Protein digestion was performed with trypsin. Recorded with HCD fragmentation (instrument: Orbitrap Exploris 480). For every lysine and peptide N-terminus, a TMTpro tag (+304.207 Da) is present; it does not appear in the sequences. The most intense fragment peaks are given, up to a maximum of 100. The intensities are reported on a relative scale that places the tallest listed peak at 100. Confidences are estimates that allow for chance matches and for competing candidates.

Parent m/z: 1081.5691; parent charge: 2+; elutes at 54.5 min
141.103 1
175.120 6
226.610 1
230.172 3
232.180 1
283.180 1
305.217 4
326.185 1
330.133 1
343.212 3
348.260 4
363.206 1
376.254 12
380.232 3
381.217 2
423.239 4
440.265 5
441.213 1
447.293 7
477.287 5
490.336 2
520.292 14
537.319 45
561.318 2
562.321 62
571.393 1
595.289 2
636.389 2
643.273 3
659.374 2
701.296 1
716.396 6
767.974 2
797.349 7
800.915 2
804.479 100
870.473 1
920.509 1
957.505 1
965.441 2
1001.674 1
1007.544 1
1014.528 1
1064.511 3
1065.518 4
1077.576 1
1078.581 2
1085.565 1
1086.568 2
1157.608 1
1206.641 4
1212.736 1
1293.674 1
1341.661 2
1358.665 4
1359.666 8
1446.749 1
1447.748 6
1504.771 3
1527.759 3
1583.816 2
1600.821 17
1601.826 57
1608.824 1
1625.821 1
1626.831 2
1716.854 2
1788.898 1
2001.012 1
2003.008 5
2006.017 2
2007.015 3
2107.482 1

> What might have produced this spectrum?
AADPGPGSGAASDPAVPPPAR
Estimated confidence: 99%

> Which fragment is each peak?
175.120 (y1+) | 305.217 (intact tag) | 326.185 (y3-NH3+) | 343.212 (y3+) | 348.260 (a1+) | 363.206 (int PPPA) | 376.254 (b1+) | 423.239 (y4-NH3+) | 440.265 (y4+) | 441.213 (int PGSGAA) | 447.293 (b2+) | 520.292 (y5-NH3+) | 537.319 (y5+) | 562.321 (b3+) | 636.389 (y6+) | 659.374 (b4+) | 716.396 (b5+) | 800.915 (y18++) | 804.479 (y8+) | 870.473 (b7+) | 957.505 (b8+) | 1014.528 (b9+) | 1077.576 (y11+) | 1078.581 (y11+ M+1) | 1085.565 (b10+) | 1358.665 (b13+) | 1446.749 (y16+) | 1600.821 (y18+) | 1625.821 (b16+) | 1626.831 (b16+ M+1)

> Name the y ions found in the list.
y1, y3, y4, y5, y6, y8, y11, y16 and y18.

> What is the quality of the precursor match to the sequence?
The calculated m/z equals 1081.5617; accordingly, the error equals +6.8 ppm.